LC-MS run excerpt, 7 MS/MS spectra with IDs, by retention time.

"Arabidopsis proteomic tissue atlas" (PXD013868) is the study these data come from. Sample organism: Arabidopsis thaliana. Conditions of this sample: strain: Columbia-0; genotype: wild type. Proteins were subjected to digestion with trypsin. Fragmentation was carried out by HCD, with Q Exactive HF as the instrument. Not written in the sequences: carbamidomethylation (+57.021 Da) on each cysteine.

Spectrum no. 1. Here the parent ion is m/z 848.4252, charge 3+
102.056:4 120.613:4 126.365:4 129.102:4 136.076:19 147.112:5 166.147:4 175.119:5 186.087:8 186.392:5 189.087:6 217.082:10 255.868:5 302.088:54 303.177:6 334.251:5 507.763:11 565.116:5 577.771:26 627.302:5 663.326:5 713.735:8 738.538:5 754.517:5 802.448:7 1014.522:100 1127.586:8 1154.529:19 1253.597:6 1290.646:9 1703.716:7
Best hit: NALKNEPEEEVYLPDTIDVAGAR [probable]
Modified residues: none
Calculated monoisotopic mass: 2542.2551 Da
Error: -0.5 ppm
Source protein: Ras-related protein RABG3c (RABG3C, Q9LW76)
Protein's organism: Arabidopsis thaliana
Order not shown by the fragments: N1-A2, L3-E10, Y12-L13, P14-D15, T16-A20, G21-A22
Peak annotations:
y10	1014.522
b10++	577.771
immonium Y	136.076
b10	1154.529
y10++	507.763
internal DT	217.082
b2	186.087
y8	802.448
internal DT-CO	189.087
b11	1253.597
y3	303.177
b11++	627.302
y1	175.119
immonium E	102.056

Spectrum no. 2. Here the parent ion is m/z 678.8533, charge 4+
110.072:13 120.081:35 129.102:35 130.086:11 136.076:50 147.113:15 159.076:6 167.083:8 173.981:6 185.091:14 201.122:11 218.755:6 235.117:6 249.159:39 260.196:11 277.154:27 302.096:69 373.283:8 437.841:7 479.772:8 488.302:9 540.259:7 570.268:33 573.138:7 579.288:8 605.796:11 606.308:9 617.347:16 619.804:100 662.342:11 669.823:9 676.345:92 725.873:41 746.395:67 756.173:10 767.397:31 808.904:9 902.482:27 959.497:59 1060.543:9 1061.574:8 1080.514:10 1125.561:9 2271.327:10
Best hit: YLVQHHM[Oxidation]VDVIVTTTGGVEEDLIK [confident]
Modified residues: oxidation on M7
Calculated monoisotopic mass: 2711.3840 Da
Error: +0.0 ppm
Order not shown by the fragments: Y1-L2, V3-D9, G17-V18
Peak annotations:
b10++	619.804
b11++	676.345
y6	746.395
y9	959.497
immonium Y	136.076
b12++	725.873
a2	249.159
y1-H2O	129.102
b9++	570.268
b13-H2O++	767.397
b2	277.154
y8	902.482
y5	617.347
y1	147.113
immonium H	110.072
y2	260.196
internal VT	201.122
y1-NH3	130.086
y10	1060.543
y4	488.302
y3	373.283
internal TG	159.076

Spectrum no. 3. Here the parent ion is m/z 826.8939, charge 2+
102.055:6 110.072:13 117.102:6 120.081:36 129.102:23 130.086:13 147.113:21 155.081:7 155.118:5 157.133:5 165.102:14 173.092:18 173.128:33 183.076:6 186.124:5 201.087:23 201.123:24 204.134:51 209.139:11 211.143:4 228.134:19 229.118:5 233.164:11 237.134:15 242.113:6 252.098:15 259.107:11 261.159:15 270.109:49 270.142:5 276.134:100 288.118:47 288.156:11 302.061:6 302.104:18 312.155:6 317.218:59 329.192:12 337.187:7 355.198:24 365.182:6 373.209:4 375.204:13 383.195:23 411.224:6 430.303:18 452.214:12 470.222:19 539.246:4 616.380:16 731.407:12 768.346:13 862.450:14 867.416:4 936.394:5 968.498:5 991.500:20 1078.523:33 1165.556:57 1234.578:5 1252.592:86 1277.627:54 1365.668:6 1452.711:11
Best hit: EASLSSSEMDWILGK [confident]
Modified residues: none
Calculated monoisotopic mass: 1651.7763 Da
Error: -1.9 ppm
Order not shown by the fragments: E1-A2
Peak annotations:
y11	1252.592
y3	317.218
y10	1165.556
y2	204.134
b3-H2O	270.109
b3	288.118
internal SL-CO	173.128
y9	1078.523
internal SL	201.123
y1-H2O	129.102
b4-H2O	383.195
b2	201.087
y1	147.113
y8	991.500
b5-H2O	470.222
y4	430.303
a2	173.092
y5	616.380
y7	862.450
y1-NH3	130.086
y6	731.407
y13	1452.711
internal SLS	288.156
b2-H2O	183.076
a1	102.055
y12	1365.668
y11-H2O	1234.578
y2-H2O	186.124

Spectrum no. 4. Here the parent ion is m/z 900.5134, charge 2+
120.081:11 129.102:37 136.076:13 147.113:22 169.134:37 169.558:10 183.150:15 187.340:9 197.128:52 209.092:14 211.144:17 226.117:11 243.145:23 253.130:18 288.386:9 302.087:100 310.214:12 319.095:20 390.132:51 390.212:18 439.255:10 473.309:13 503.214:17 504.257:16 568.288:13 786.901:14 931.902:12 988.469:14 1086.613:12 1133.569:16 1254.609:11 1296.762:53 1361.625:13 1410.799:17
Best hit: NKFNPLWNTLVLGGVK [probable]
Modified residues: none
Calculated monoisotopic mass: 1799.0094 Da
Error: +1.6 ppm
Order not shown by the fragments: N1-K2, P5-L6, W7-V11, L12-V15
Peak annotations:
y12	1296.762
y1-H2O	129.102
b2	243.145
y1	147.113
b3	390.212
y13	1410.799
b4	504.257
y5	473.309
y10	1086.613
immonium F	120.081
b2-NH3	226.117

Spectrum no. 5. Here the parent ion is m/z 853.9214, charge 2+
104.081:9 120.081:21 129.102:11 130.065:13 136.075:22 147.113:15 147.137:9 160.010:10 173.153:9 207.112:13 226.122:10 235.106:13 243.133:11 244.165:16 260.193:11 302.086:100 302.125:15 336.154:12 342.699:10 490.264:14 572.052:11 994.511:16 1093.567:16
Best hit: SFTDYVDLYLSAANK [probable]
Modified residues: none
Calculated monoisotopic mass: 1705.8199 Da
Error: +4.9 ppm
Order not shown by the fragments: S1-F2, D4-Y5, D7-L10, S11-N14
Peak annotations:
immonium Y	136.075
immonium F	120.081
y9	994.511
y10	1093.567
y1	147.113
y5	490.264
a2	207.112
b2	235.106
b3	336.154
y1-H2O	129.102

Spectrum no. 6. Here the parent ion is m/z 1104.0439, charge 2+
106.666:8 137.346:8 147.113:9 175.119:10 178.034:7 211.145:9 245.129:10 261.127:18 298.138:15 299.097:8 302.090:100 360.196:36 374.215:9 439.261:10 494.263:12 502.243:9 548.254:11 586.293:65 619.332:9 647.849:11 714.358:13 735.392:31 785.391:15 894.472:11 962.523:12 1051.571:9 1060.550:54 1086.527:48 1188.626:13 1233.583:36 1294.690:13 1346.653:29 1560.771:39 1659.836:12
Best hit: M[Oxidation]LVGMVDVIFSDVAQPDQAR [confident]
Modified residues: oxidation on M1
Calculated monoisotopic mass: 2206.0762 Da
Error: -1.3 ppm
Order not shown by the fragments: M1-L2, G4-M5, D7-V8, S11-V13, P16-D17, Q18-A19
Peak annotations:
y5	586.293
y10	1086.527
y14	1560.771
y11	1233.583
b3	360.196
y12	1346.653
b2	261.127
y7	785.391
y6	714.358
y15	1659.836
b5	548.254
y1	175.119
y3	374.215

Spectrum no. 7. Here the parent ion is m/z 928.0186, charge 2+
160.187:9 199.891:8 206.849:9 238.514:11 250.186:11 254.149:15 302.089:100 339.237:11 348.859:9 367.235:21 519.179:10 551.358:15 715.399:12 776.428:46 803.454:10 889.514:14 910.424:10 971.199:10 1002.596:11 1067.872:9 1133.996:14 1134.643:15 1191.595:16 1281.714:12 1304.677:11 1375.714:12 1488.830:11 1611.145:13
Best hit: IPGVIALFDVDGTLTAPR [probable]
Modified residues: none
Calculated monoisotopic mass: 1854.0251 Da
Error: -1.3 ppm
Order not shown by the fragments: I1-V4, F8-D11, G12-R18
Peak annotations:
b4	367.235
y11	1191.595
b6	551.358
internal PGV	254.149
y13	1375.714
y7	715.399
a4	339.237
y14	1488.830
y12	1304.677